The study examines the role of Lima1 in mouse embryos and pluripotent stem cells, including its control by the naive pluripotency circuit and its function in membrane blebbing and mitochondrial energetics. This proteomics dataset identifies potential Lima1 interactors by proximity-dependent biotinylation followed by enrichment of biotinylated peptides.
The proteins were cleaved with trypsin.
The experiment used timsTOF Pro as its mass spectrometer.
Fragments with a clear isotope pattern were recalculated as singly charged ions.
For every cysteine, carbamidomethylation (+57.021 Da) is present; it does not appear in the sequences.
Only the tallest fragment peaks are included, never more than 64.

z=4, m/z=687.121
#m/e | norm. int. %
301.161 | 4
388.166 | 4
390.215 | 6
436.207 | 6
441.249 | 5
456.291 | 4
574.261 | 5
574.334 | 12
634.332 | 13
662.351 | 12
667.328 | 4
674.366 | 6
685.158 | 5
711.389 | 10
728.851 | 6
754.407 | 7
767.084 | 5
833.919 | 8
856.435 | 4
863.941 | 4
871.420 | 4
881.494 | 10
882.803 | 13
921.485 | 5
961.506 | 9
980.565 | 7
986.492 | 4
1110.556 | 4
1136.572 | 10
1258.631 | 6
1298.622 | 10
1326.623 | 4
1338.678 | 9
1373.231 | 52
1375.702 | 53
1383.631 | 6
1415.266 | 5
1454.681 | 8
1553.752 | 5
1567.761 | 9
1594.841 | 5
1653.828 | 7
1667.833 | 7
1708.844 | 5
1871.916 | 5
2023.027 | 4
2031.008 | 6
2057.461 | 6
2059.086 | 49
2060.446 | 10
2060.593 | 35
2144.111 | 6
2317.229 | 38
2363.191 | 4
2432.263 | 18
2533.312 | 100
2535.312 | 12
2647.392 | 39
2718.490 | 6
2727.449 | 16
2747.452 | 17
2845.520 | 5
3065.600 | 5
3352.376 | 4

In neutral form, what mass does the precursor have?
2744.455 Da; that is (m/z − 1.00728) times 4.

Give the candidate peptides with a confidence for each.
VLTDPVRPLCSHYGAVVGLHALGWK (99%)

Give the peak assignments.
| m/z | ion |
|---|---|
| 390.215 | y(3) |
| 574.334 | y(5) |
| 711.389 | y(6) |
| 881.494 | y(8) |
| 441.249 | y(8)²⁺ |
| 980.565 | y(9) |
| 754.407 | y(14)²⁺ |
| 1594.841 | y(15) |
| 2317.229 | y(21) |
| 2432.263 | y(22) |
| 2533.312 | y(23) |
| 882.803 | y(24)³⁺ |
| 662.351 | y(24)⁴⁺ |
| 1375.702 | b(12) |
| 833.919 | b(15)²⁺ |
| 961.506 | b(18)²⁺ |
| 1258.631 | y(23)-NH3²⁺ |
| 1373.231 | parent²⁺ |